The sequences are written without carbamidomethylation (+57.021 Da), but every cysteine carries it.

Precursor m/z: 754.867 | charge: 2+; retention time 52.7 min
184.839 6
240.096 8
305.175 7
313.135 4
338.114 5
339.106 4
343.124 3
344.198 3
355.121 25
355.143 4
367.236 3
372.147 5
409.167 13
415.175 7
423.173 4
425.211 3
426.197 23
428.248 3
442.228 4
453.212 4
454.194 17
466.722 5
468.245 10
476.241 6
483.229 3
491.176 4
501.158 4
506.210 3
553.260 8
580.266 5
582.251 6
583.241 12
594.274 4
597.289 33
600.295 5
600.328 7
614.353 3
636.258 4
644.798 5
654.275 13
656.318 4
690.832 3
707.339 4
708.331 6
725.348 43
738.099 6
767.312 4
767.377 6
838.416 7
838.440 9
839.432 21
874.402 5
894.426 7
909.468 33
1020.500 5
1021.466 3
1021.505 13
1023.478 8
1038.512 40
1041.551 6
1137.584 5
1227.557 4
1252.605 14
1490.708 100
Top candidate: QQDVEALQEYSAK
Assignment confidence: confident, 99%
Other candidates: nothing close
Chemical formula: C64H101N17O25 | Calculated monoisotopic mass: 1507.7155 Da | Matched intensity: 48% | Protein match: Sorting nexin-4 (snx4, O14243) | Position in protein: 281-293 | Organism: Schizosaccharomyces pombe | Order not fixed by the main ion series: Y10-K13
Fragment assignments:
240.096 b2-NH3+
355.121 b3-NH3+
372.147 b3+
442.228 internal EALQ
453.212 b4-H2O+
454.194 b4-NH3+
468.245 y4+
580.266 y5-NH3+
582.251 b5-H2O+
583.241 b5-NH3+
597.289 y5+
654.275 b6-NH3+
690.832 y12++
707.339 y6-H2O+
725.348 y6+
838.440 y7+
894.426 b8-H2O+
909.468 y8+
1020.500 y9-H2O+
1023.478 b9-H2O+
1038.512 y9+
1137.584 y10+
1252.605 y11+

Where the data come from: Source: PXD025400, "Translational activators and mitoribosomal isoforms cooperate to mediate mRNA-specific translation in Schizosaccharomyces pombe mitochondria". Species: Schizosaccharomyces pombe 927. The sample: material: mitochondria; extract: anti-cMyc immunoprecipitate. Proteins were subjected to digestion with trypsin. Which instrument? timsTOF Pro.